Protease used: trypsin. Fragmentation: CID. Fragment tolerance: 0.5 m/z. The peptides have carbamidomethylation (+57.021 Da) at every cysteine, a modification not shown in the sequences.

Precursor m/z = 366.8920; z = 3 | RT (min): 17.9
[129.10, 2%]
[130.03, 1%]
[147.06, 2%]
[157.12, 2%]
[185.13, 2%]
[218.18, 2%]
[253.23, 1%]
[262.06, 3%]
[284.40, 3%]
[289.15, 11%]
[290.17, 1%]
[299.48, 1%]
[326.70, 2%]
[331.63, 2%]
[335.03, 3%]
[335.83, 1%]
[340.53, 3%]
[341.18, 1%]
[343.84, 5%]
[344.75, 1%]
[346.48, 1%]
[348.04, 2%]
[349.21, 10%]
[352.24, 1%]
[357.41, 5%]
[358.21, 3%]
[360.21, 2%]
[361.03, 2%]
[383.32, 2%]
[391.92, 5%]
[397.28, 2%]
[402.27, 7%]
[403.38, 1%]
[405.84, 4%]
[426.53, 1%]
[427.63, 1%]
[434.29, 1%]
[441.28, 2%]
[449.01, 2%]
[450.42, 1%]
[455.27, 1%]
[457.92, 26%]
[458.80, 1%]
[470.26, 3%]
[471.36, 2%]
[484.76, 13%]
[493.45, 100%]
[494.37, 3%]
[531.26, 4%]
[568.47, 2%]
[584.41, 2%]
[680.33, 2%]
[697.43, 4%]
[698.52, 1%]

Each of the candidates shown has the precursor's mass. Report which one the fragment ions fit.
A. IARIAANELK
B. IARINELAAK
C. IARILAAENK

Answer: B (IARINELAAK). Matching b and y ions: 5 for A, 15 for B and 6 for C.

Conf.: 0.99
Assigned peaks: b2+ 185.13 | y3+ 289.15 | b6++ 349.21 | y4+ 402.27 | y4+ iso1 403.38 | b7++ 405.84 | y8++ 457.92 | y9-NH3++ or y9-H2O++ 484.76 | y9++ 493.45 | y5+ 531.26 | b6+ 697.43 | b6+ iso1 698.52